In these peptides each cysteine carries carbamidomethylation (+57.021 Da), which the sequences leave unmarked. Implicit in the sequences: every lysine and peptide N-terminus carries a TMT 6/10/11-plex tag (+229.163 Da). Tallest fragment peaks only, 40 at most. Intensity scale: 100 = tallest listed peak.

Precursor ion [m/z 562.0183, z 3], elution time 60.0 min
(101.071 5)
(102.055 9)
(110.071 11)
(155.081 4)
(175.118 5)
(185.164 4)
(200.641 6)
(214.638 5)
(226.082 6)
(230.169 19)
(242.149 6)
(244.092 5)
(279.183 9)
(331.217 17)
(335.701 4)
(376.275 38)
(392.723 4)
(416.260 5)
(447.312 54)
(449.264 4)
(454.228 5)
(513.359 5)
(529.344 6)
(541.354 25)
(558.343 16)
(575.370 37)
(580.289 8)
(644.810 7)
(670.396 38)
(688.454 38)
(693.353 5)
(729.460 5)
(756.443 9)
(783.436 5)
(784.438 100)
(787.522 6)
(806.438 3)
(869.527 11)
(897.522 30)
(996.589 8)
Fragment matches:
y1 +K	376.275
y2 +A	447.312
y3 +Q	575.370
y4 +L	688.454
y5 +V	787.522
b1 +T	331.217
b3 +PL	541.354
b4 +E	670.396
b5 +N	784.438
b6 +L	897.522
b7 +V	996.589
y3-17	558.343
a3	513.359
a5	756.443
a6	869.527
int. EN-18	226.082
int. LQ	242.149
int. EN	244.092
int. PLEN	454.228
immonium Q	101.071
immonium E	102.055
tag ion	230.169
Proposed peptides:
#1 TPLENLVLQAK (0.99)
Modifications: only the fixed ones | Chemical formula: C71[13C]8H136N16[15N]2O21 | Error: -0.3 ppm | Matched intensity: 83% | Bond coverage: 9 of 10 | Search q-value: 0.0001 | Organism: Homo sapiens | Neutral mass: 1683.033 Da | Stretches of unproven order: P2-L3

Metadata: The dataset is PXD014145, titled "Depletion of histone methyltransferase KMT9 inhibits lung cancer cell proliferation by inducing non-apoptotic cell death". The sample was obtained from Homo sapiens. Sample conditions: strain: A549; material: cells; time: 3 days after transfection; medium: DMEM with 10% fetal calf serum; mixed conditions: siControl and siKMT9alpha knock-down, 4 replicates each. Protease used: trypsin. Instrument used: Q Exactive. Fragmentation used: HCD.